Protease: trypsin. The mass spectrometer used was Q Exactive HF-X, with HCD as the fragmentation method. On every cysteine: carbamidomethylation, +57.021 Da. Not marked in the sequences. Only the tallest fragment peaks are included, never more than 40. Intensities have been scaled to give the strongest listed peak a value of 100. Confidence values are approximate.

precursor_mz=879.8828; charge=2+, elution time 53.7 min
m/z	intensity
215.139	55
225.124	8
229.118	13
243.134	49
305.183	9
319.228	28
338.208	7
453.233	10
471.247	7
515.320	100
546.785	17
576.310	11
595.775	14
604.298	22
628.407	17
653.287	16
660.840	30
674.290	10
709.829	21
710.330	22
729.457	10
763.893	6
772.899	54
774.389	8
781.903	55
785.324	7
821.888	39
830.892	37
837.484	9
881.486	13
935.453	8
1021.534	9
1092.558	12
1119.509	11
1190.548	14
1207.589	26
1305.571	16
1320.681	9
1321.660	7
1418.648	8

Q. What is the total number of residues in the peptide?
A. Residue count: 15.

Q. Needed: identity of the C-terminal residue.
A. That is lysine (K).

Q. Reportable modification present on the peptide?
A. Yes. On the peptide: phosphorylation on S6, a SILAC label on K8, phosphorylation on S12 and a SILAC label on K15.

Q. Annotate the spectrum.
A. y3 +PAK[Label:2H(4)] = 319.228 | y6 +GMS[Phospho] = 674.290 | y8 +K[Label:2H(4)]E = 935.453 | b2 +EI = 243.134 | b4 +ID = 471.247 | y6-H3PO4 = 576.310 | y7-H2O = 785.324 | y8-H3PO4 = 837.484 | y10-H3PO4 = 1119.509 | y11-H3PO4 = 1190.548 | y11-H3PO4++ = 595.775 | y12-H3PO4 = 1305.571 | y12-H3PO4++ = 653.287 | y13-H3PO4 = 1418.648 | y13-H3PO4++ = 709.829 | b2-H2O = 225.124 | b3-H2O = 338.208 | b4-H2O = 453.233 | a2 = 215.139 | precursor-H3PO4++ = 830.892 | internal ID = 229.118 | y13-H3PO4++ iso1 = 710.330

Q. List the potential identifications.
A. EIIDAS[Phospho]DK[Label:2H(4)]EGMS[Phospho]PAK[Label:2H(4)] (0.99)